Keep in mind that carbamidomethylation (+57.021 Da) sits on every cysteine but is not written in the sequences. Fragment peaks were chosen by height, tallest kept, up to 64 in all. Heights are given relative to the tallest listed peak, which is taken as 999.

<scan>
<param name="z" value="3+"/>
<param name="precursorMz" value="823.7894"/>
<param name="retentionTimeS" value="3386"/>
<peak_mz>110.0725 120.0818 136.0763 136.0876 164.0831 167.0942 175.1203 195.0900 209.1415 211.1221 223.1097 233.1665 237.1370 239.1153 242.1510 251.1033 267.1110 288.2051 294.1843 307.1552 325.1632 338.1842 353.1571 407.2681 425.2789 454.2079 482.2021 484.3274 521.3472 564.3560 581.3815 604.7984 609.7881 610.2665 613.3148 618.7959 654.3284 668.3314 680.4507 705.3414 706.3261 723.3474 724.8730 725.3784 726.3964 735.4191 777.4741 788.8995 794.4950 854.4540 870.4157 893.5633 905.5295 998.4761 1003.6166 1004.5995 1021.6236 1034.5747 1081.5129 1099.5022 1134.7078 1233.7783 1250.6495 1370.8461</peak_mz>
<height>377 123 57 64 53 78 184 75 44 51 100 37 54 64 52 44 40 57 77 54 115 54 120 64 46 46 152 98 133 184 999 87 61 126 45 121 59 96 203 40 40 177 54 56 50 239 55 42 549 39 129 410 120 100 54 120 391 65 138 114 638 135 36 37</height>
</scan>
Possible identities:
  ASGHEQLFQTHVLQVNVPPVIR | high
Modified residues: none
Precursor error: +7.1 ppm
Share of listed intensity explained: 82%
Backbone bonds with an ion: 17 of 21
Source protein: Follistatin-related protein 4 (FSTL4, Q6MZW2)
Protein positions: 323-344
Species: Homo sapiens
Precursor neutral mass: 2468.346 Da
Residues whose order the peaks leave open: A1-H4, P19-V20
Labelled peaks:
mz,ion
110.0725,imm. H
120.0818,imm. F
167.0942,GH-28 internal
175.1203,y1
195.0900,GH internal
209.1415,HV-28 internal
211.1221,TH-28 internal
237.1370,HV internal
239.1153,TH internal
242.1510,QL internal
267.1110,HE internal
288.2051,y2
294.1843,VPP internal
325.1632,a4
338.1842,THV internal
353.1571,b4
407.2681,PPVI internal
454.2079,a5
482.2021,b5
484.3274,y4
564.3560,y5-17
581.3815,y5
609.7881,b11-18^2
610.2665,b6
618.7959,b11^2
668.3314,b12^2
680.4507,y6
705.3414,b7-18
706.3261,b7-17
723.3474,b7
724.8730,b13^2
725.3784,b13^2 iso1
777.4741,y7-17
788.8995,b14^2
794.4950,y7
870.4157,b8
893.5633,y8
998.4761,b9
1004.5995,y9-17
1021.6236,y9
1081.5129,b10-18
1134.7078,y10
1233.7783,y11
1370.8461,y12

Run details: In terms of species, the sample is from Homo sapiens. Precursor fragmentation: HCD.